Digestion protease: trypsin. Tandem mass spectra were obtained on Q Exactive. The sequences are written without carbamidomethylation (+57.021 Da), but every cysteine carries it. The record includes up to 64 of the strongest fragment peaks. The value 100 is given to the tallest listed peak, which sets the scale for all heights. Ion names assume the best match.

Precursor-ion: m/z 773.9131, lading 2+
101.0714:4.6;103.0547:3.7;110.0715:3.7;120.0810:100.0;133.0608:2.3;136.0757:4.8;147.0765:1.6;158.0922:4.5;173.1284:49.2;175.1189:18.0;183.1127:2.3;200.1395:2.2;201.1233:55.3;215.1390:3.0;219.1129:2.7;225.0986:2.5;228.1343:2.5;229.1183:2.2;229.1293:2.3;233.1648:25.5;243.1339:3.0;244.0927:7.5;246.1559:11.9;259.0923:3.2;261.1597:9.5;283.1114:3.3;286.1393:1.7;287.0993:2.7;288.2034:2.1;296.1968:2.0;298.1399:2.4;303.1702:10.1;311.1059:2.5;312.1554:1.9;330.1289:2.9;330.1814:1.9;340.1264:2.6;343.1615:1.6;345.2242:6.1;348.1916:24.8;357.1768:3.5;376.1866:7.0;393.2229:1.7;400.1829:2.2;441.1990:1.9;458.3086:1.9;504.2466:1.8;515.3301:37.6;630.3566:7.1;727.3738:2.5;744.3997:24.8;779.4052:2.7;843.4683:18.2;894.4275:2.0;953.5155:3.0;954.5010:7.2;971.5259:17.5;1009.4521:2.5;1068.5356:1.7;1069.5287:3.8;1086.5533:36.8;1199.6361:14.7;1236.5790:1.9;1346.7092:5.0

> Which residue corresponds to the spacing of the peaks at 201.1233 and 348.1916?
Observed difference: 147.0683. Matching residue: phenylalanine (F). Residue mass: 147.0684.

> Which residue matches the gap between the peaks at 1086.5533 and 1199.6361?
The gap comes to 113.0828. The residue that fits is leucine or isoleucine (L/I), residue mass 113.0841.

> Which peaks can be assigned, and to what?
imm. Q: 101.0714
imm. F: 120.0810
y1-NH3: 158.0922
a2: 173.1284
y1: 175.1189
b2-H2O: 183.1127
internal QV-CO: 200.1395
b2: 201.1233
internal QV: 228.1343
internal ID: 229.1183
y2-NH3: 229.1293
internal LF-CO: 233.1648
internal DQ: 244.0927
y2: 246.1559
internal LF: 261.1597
internal DGL: 286.1393
internal NDG: 287.0993
b3-H2O: 330.1814
internal DQV: 343.1615
y3: 345.2242
b3: 348.1916
internal IDQ: 357.1768
internal FID: 376.1866
internal NDGL: 400.1829
y4: 458.3086
internal FIDQ: 504.2466
y5: 515.3301
y6: 630.3566
y7-NH3: 727.3738
y7: 744.3997
y8: 843.4683
y9-H2O: 953.5155
y9-NH3: 954.5010
y9: 971.5259
y10-H2O: 1068.5356
y10-NH3: 1069.5287
y10: 1086.5533
y11: 1199.6361
y12: 1346.7092

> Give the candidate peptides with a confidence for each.
SLFIDQVNDGLVAR - 99%

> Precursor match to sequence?
Referenced to the computed m/z of 773.9148, the error is -2.2 ppm.

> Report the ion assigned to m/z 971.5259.
m/z 971.5259 is identified as y9, representing the last 9 residues (QVNDGLVAR), charge 1+.

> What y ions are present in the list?
y1, y2, y3, y4, y5, y6, y7, y8, y9, y10, y11 and y12.

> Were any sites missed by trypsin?
Zero missed sites.